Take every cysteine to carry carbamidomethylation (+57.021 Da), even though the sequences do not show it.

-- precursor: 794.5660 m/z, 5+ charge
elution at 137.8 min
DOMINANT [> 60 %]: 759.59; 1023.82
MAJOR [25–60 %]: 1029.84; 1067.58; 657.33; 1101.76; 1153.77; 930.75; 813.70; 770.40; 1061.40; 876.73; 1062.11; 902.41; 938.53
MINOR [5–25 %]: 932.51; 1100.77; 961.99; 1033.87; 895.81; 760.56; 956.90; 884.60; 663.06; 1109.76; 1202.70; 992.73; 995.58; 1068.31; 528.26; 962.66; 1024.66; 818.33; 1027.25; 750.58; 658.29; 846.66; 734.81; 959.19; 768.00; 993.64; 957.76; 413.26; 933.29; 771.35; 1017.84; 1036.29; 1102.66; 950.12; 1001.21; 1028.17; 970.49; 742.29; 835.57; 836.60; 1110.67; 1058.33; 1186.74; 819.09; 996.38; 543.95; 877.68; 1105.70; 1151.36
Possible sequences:
* HNLFDDENTAQFVHVSESFPHPGFN[Deamidated]MSLLEN[Deamidated]HTR [high, 85%]
PTMs: deamidation on N25 and deamidation on N31; Chemical formula: C175H250N48O57S; Calculated monoisotopic mass: 3967.7860 Da; Intensity explained: 42%; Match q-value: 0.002; Source protein: Kallikrein-1 (KLK1, P06870); Residues: 78-111; Taxon: Homo sapiens; Measured neutral mass: 3967.794 Da; Residues whose order the peaks leave open: H1-D6, E7-T9, A10-V13, P20-H21, P22-M26, H32-R34
Fragment ions: 759.59 = y13²⁺; 1029.84 = b27³⁺; 1067.58 = b28³⁺; 657.33 = y5; 1101.76 = y19²⁺ or y9; 813.70 = y21³⁺; 770.40 = y6; 876.73 = y15²⁺; 884.60 = b15²⁺; 1109.76 = b19²⁺; 992.73 = b17²⁺; 528.26 = y4; 658.29 = y5 isotope; 413.26 = y3; 771.35 = y6 isotope; 1036.29 = b18²⁺; 950.12 = y16²⁺; 970.49 = y8; 742.29 = b6; 1058.33 = y18²⁺; 543.95 = b9²⁺; 1151.36 = y20²⁺

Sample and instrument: Organism(s): Homo sapiens. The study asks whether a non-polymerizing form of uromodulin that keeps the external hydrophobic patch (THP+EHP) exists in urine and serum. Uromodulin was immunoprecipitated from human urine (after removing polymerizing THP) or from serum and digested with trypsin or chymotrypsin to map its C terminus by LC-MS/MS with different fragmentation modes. The digestion used trypsin. Fragmentation used: CID. Low-resolution MS/MS; allow 0.5 m/z on fragment masses.